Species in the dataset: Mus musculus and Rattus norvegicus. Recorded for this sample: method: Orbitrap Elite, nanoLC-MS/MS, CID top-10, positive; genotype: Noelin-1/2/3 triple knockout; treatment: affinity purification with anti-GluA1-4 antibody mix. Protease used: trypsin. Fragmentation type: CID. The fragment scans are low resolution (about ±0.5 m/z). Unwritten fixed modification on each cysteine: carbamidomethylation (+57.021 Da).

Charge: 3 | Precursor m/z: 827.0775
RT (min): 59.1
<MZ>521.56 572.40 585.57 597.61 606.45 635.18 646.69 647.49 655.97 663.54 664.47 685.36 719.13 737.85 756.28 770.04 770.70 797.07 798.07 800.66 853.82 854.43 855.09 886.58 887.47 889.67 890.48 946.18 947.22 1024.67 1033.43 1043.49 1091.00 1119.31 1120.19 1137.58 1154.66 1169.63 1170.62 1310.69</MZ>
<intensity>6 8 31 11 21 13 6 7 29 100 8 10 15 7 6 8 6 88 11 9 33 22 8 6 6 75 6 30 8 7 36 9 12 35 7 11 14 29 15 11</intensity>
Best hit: RGNAGD[Methyl]CLANPAVPWGQGIDIQR [20%]; else R[Methyl]GNAGDCLANPAVPWGQGIDIQR [15%]
The peaks do not settle the modification site.
Precursor neutral mass: 2478.211 Da
Fragment assignments under the best match: 886.58 y8, 1169.63 y10, 635.18 y11++, 719.13 y13++, 1043.49 b10, 606.45 b12++, 1310.69 b13, 655.97 b13++, 797.07 b15++, 889.67 b17++, 597.61 b12-H2O++, 585.57 y10++ or b6, 1170.62 y10 iso1